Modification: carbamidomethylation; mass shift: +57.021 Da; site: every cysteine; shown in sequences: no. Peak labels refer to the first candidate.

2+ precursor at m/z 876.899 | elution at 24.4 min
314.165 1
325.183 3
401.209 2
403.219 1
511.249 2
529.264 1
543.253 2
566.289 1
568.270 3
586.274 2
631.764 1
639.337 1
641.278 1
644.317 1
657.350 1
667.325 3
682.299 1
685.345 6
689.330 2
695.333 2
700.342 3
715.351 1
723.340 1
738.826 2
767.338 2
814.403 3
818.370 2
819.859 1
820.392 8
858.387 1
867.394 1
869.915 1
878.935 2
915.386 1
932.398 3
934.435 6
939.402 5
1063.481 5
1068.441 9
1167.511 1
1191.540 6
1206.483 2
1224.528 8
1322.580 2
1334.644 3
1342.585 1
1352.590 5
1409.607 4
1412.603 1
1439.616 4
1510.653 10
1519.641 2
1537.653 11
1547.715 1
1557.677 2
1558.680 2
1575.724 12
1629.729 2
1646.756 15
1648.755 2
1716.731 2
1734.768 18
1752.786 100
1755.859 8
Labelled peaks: 566.289 = y4; 695.333 = y5; 939.402 = y7; 1068.441 = y8; 1167.511 = y9; 1224.528 = y10; 1352.590 = y11; 1439.616 = y12; 1510.653 = y13; 314.165 = b3; 529.264 = b5; 586.274 = b6; 685.345 = b7; 511.249 = b5-H2O; 568.270 = b6-H2O; 657.350 = a7; 1752.786 = prec
Potential peptides:
  ELASQGVEDEEYDIR: near certain
Formula: C73H113N19O31; Explained intensity: 51%; Source protein: Signal recognition particle subunit SRP72 (PDIGIT_LOCUS10462, A0A9W4UJY0); Protein positions: 127-141; Measured neutral mass: 1751.783 Da

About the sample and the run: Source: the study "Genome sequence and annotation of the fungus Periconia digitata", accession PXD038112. Source species: Periconia digitata. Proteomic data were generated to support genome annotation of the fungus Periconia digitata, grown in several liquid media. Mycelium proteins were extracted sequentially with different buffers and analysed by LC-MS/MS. Conditions of this sample: strain: Y3 (CNCM I-4278); material: mycelium. The sample was digested using trypsin. The data come from timsTOF Pro.